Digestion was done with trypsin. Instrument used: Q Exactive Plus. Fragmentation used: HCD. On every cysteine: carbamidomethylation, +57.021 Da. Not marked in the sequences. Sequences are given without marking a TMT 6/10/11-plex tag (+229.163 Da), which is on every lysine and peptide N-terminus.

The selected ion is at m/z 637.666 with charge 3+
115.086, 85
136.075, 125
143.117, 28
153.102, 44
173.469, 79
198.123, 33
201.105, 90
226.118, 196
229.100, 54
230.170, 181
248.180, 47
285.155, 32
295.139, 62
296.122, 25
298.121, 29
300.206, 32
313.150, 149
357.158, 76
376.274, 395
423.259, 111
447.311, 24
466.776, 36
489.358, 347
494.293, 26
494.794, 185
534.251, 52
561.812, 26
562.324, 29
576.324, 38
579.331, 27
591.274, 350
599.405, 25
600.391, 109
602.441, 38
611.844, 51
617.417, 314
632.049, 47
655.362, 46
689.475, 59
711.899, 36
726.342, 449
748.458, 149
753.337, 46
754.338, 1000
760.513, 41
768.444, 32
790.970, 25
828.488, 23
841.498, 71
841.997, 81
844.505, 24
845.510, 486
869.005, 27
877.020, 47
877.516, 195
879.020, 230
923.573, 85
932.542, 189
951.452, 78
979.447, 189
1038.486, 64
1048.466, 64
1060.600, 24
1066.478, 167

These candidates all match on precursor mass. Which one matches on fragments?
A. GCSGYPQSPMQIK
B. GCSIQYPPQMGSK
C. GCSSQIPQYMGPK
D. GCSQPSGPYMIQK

The answer is A. Matched b and y ions stand at 15 for A, 2 for B, 2 for C and 4 for D.

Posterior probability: 99%
Assigned peaks:
immonium Y	136.075
int. PQ-CO	198.123
int. PM-CO	201.105
int. PQ	226.118
int. PM	229.100
cleaved tag	230.170
int. PQS-H2O	295.139
int. PQS	313.150
int. PMQ	357.158
y1	376.274
y5++	423.259
y6++	466.776
y2	489.358
b3	534.251
y8++	579.331
b4	591.274
y3-H2O	599.405
y3-NH3	600.391
y3	617.417
a5	726.342
y4	748.458
b5	754.338
y5-NH3	828.488
y5	845.510
y6	932.542
a7	951.452
b7	979.447
a8	1038.486
b8-H2O	1048.466
y7	1060.600
b8	1066.478